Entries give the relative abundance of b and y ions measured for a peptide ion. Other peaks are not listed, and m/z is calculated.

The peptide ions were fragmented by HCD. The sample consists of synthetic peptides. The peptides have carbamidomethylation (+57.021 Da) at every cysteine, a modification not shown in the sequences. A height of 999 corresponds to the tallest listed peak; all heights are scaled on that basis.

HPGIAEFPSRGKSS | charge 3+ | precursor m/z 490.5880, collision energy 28
106.050 87 y1, 193.082 148 y2, 235.119 778 b2, 238.634 7 b5^2+, 292.140 19 b3, 303.156 27 b6^2+, 321.177 9 y3, 359.696 401 y7^2+, 376.690 8 b7^2+, 378.198 11 y4,
405.224 53 b4, 425.216 9 b8^2+, 433.230 441 y8^2+, 476.262 111 b5, 497.751 46 y9^2+, 533.270 154 y10^2+, 534.299 23 y5, 546.783 8 b10^2+, 589.812 74 y11^2+, 605.304 430 b6,
618.323 418 y12^2+, 621.331 93 y6, 639.341 93 b12^2+, 666.849 999 y13^2+, 682.857 46 b13^2+, 718.384 621 y7, 752.373 87 b7, 865.453 136 y8, 994.495 67 y9, 1065.532 71 y10,
1235.638 12 y12

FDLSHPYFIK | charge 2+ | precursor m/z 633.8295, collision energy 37
147.113 615 y1, 260.197 260 y2, 263.103 610 b2, 334.194 10 y5^2+, 376.187 72 b3, 402.724 133 y6^2+, 407.265 241 y3, 430.701 14 b7^2+, 446.240 66 y7^2+, 463.219 38 b4,
502.782 62 y8^2+, 560.295 46 y9^2+, 570.329 146 y4, 600.278 232 b5, 667.381 999 y5, 697.330 39 b6, 804.440 96 y6, 860.394 228 b7, 891.472 197 y7, 1004.556 86 y8,
1007.462 154 b8, 1119.583 82 y9

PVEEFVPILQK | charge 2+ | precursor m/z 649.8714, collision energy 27
147.113 281 y1, 197.128 642 b2, 275.171 99 y2, 326.171 351 b3, 388.255 109 y3, 455.214 269 b4, 598.392 857 y5, 602.282 269 b5, 697.461 227 y6, 701.350 335 b6,
844.529 270 y7, 973.572 277 y8, 1102.614 999 y9, 1201.683 156 y10

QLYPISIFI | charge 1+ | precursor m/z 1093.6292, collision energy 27
242.150 317 b2, 279.170 225 y2, 405.213 690 b3, 689.423 999 y6, 702.382 229 b6, 815.466 220 b7, 852.487 320 y7

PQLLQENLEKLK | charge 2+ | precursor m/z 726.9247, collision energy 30
147.113 102 y1, 226.119 999 b2, 260.197 195 y2, 339.203 600 b3, 388.292 151 y3, 452.287 176 b4, 517.334 71 y4, 557.827 14 y9^2+, 580.345 77 b5, 630.419 47 y5,
653.872 82 b11^2+, 678.398 113 y11^2+, 744.461 133 y6, 823.431 56 b7, 873.504 202 y7, 936.515 49 b8, 1001.563 319 y8, 1065.557 102 b9, 1114.647 440 y9, 1193.652 69 b10,
1227.731 439 y10, 1306.737 14 b11, 1355.789 38 y11

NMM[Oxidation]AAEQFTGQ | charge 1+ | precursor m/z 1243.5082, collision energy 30
147.076 204 y1, 204.098 226 y2, 246.091 366 b2, 305.146 333 y3, 393.126 999 b3, 452.214 267 y4, 464.163 972 b4, 535.200 890 b5, 580.273 202 y5, 664.243 719 b6,
709.315 61 y6, 792.302 336 b7, 939.370 310 b8, 1040.418 71 b9

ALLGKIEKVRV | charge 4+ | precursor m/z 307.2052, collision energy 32
118.086 58 y1, 185.128 75 b2, 274.187 456 y2, 373.256 454 y3, 464.801 327 y8^2+, 501.351 471 y4, 521.343 111 y9^2+, 630.393 963 y5, 743.477 999 y6

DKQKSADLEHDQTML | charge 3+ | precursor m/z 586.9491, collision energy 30
132.102 160 y1, 244.129 25 b2, 263.142 53 y2, 372.188 23 b3, 387.193 17 b7^2+, 576.786 12 b10^2+, 587.315 999 b5, 634.299 51 b11^2+, 698.329 118 b12^2+, 748.852 302 b13^2+,
773.379 10 b7, 814.373 120 b14^2+, 1015.505 16 b9